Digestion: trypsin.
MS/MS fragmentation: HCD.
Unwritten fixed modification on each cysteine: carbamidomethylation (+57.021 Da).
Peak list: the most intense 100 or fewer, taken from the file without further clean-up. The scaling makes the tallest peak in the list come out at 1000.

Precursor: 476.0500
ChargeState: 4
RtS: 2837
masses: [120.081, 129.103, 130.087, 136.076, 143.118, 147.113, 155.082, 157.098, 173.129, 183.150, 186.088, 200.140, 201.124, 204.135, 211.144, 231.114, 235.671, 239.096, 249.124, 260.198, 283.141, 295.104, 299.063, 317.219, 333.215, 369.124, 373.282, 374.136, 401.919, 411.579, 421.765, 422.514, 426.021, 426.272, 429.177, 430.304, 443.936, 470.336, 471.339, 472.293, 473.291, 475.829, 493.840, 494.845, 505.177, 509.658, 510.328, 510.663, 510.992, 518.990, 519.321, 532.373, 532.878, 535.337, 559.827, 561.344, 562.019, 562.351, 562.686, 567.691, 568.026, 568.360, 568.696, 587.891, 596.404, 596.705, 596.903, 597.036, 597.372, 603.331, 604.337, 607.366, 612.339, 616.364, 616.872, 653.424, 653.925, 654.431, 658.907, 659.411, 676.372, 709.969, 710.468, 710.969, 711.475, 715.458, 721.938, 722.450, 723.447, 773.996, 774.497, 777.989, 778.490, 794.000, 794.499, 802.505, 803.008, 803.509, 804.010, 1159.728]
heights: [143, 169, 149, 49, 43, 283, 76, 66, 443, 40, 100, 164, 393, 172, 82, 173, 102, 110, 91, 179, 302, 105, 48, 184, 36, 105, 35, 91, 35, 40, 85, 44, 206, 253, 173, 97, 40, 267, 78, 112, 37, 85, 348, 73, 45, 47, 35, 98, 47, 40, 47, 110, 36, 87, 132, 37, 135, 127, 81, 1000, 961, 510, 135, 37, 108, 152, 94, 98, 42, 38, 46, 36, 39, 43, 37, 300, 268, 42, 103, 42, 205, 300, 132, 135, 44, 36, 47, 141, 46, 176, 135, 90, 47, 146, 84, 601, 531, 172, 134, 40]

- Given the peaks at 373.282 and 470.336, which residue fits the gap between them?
  The difference is 97.054, which corresponds to proline (P), residue mass 97.053.

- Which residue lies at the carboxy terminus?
  That is lysine (K).

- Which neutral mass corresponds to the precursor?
  M = (m/z − 1.00728) × 4 = 1900.171 Da.

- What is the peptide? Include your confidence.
  ISPGQINQVRPKLPLLK
Match confidence: 99%

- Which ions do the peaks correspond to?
  y1-H2O 129.10 | y1-NH3 130.09 | y1 147.11 | int. PG 155.08 | a2 173.13 | int. LP-CO 183.15 | int. GQ 186.09 | b2 201.12 | int. LP 211.14 | y4^2 235.67 | y2 260.20 | int. PGQ 283.14 | y3 373.28 | y15^4 426.02 | y15^4 iso1 426.27 | y4 470.34 | y4 iso1 471.34 | y9^2 532.37 | y9^2 iso1 532.88 | y14^3 535.34 | y15^3 567.69 | y15^3 iso1 568.03 | y15^3 iso2 568.36 | y15^3 iso3 568.70 | y10-NH3^2 587.89 | y10^2 596.40 | y16^3 596.71 | y10^2 iso1 596.90 | y16^3 iso1 597.04 | y16^3 iso2 597.37 | y11^2 653.42 | y11^2 iso1 653.93 | y11^2 iso2 654.43 | y12^2 709.97 | y12^2 iso1 710.47 | y12^2 iso2 710.97 | y12^2 iso3 711.48 | y13^2 774.00 | y13^2 iso1 774.50 | y14-NH3^2 794.00 | y14-NH3^2 iso1 794.50 | y14^2 802.51 | y14^2 iso1 803.01 | y14^2 iso2 803.51 | y14^2 iso3 804.01